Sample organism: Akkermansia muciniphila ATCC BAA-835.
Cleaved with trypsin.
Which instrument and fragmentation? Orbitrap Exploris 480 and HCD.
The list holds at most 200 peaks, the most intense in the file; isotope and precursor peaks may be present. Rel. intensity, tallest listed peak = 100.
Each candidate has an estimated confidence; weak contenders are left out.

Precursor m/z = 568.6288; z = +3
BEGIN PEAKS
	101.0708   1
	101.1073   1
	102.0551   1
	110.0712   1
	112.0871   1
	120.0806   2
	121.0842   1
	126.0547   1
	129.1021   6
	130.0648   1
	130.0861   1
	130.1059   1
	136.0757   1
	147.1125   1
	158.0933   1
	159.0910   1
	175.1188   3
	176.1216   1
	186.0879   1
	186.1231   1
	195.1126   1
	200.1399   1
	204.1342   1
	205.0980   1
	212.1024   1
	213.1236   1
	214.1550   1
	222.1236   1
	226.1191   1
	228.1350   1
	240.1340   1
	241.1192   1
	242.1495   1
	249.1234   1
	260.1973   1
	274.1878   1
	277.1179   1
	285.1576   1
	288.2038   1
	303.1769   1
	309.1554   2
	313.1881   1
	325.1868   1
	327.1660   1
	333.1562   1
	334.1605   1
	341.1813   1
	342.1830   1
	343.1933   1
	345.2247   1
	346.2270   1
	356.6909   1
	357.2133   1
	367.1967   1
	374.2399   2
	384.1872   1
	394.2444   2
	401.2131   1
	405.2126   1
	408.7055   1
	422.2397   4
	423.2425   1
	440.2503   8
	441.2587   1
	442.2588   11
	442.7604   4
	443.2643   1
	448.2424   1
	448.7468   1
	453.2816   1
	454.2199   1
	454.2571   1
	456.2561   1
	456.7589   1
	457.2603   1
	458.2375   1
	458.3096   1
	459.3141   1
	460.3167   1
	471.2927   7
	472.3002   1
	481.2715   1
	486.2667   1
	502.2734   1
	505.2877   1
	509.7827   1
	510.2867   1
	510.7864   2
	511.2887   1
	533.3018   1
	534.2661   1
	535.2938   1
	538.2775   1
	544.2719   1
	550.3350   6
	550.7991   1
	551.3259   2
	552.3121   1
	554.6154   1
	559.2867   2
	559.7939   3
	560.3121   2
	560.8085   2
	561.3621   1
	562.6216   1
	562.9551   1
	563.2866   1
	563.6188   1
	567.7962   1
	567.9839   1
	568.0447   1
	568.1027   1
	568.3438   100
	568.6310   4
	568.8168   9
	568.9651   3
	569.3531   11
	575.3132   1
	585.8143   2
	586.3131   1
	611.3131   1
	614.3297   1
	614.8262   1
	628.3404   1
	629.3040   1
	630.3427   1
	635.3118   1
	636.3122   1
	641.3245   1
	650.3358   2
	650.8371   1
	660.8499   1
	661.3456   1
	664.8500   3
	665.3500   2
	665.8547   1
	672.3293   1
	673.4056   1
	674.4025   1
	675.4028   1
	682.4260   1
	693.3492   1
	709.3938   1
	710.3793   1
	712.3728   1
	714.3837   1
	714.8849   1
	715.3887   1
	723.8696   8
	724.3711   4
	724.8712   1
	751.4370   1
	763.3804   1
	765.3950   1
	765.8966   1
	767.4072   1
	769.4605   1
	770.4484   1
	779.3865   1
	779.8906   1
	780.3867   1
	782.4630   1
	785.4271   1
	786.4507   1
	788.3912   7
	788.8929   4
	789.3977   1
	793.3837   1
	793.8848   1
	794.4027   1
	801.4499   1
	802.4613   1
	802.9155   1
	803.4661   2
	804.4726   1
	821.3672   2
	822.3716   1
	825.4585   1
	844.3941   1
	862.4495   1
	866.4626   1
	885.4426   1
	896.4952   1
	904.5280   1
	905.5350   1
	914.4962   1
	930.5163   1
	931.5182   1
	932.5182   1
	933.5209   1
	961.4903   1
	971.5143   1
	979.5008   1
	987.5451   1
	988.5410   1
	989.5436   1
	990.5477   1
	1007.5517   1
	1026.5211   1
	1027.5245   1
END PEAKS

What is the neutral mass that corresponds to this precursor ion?
Using (m/z − 1.00728) × 3, the mass is 1702.865 Da.

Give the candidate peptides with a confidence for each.
KEFETADVRGGLPER (prob. 0.99)

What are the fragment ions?
442.2588 -> y(8)²⁺, 723.8696 -> y(13)²⁺, 788.3912 -> y(14)²⁺, 724.3711 -> y(13)²⁺ M+1, 788.8929 -> y(14)²⁺ M+1, 568.6310 -> precursor³⁺, 442.7604 -> y(8)²⁺ M+1, 568.9651 -> precursor³⁺ M+1, 175.1188 -> y(1), 120.0806 -> Imm-F, 821.3672 -> b(7), 650.3358 -> y(12)²⁺, 585.8143 -> y(11)²⁺, 562.9551 -> precursor-NH3³⁺, 724.8712 -> y(13)²⁺ M+2, 789.3977 -> y(14)²⁺ M+2, 779.3865 -> y(14)-H2O²⁺, 240.1340 -> b(2)-H2O, 563.2866 -> precursor-NH3³⁺ M+1, 650.8371 -> y(12)²⁺ M+1, 586.3131 -> y(11)²⁺ M+1, 325.1868 -> internal GGLP, 779.8906 -> y(14)-H2O²⁺ M+1, 628.3404 -> y(6), 563.6188 -> precursor-NH3³⁺ M+2, 121.0842 -> Imm-F M+1, 822.3716 -> b(7) M+1, 562.6216 -> precursor-H2O³⁺, 101.1073 -> a(1), 443.2643 -> y(8)²⁺ M+2, 611.3131 -> y(6)-NH3, 780.3867 -> y(14)-H2O²⁺ M+2, 176.1216 -> y(1) M+1, 112.0871 -> Imm-R-NH3, 641.3245 -> y(12)-H2O²⁺, 535.2938 -> y(10)²⁺, 241.1192 -> b(2)-NH3, 102.0551 -> Imm-E, 384.1872 -> y(3)-NH3, 401.2131 -> y(3), 158.0933 -> y(1)-NH3, 405.2126 -> b(3), 228.1350 -> internal GGL
Probable second peptide in the scan: LRGEIISYGK, charge 2, m/z 568.33; its peaks: 147.1125 -> y(1), 204.1342 -> y(2), 367.1967 -> y(3), 456.2561 -> b(4), 682.4260 -> b(6), 769.4605 -> b(7), 866.4626 -> y(8), 932.5182 -> b(8), 989.5436 -> b(9)